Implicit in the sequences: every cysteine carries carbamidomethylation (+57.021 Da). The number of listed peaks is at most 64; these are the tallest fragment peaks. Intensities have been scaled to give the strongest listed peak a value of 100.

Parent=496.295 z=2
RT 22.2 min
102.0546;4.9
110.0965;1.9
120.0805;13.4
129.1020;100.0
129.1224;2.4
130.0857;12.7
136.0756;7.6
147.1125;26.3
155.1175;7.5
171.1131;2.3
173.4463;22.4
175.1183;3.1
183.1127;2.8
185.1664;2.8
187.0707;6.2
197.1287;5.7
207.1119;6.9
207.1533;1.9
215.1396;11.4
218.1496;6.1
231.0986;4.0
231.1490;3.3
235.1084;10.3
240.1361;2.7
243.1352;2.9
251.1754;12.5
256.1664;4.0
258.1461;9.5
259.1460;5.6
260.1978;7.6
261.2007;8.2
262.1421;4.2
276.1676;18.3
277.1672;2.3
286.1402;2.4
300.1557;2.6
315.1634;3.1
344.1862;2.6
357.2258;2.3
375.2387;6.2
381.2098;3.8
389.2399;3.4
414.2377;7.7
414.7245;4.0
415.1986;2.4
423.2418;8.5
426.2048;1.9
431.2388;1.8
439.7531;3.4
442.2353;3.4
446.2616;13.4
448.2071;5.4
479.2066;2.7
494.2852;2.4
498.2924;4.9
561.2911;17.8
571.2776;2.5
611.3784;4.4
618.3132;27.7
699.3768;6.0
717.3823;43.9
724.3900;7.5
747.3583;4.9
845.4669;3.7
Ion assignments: 147.1125 [y1]; 218.1496 [y2]; 381.2098 [y3]; 724.3900 [y6]; 498.2924 [b4]; 611.3784 [b5]; 845.4669 [b7]; 423.2418 [b7^2]; 129.1020 [y1-18]; 130.0857 [y1-17]; 251.1754 [b2-17]; 414.2377 [b7-18^2]; 414.7245 [b7-17^2]; 102.0546 [E immonium]; 136.0756 [Y immonium]
Peptide: (+26)-LKTEIYAK (90%)
Modified residues: an acetaldehyde adduct on the N-terminus
From protein: Cyclically-permuted mutarotase family protein (HMPREF0397_0509, D5RBC4)
Location: 149-156
Organism: Fusobacterium nucleatum
Neutral mass: 990.575 Da
Residues the ladder does not order: L1-K2, T3-E4

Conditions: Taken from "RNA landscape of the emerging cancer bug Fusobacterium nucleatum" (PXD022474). Source organism: Fusobacterium nucleatum subsp. nucleatum ATCC 23726. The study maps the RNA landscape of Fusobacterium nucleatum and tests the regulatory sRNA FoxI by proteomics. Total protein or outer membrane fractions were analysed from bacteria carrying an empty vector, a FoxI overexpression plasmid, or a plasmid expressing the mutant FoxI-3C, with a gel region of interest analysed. Sample conditions: strain: ATCC 23726. The protein sample was treated with trypsin for digestion. Fragment spectra were generated by HCD and measured on Orbitrap Fusion.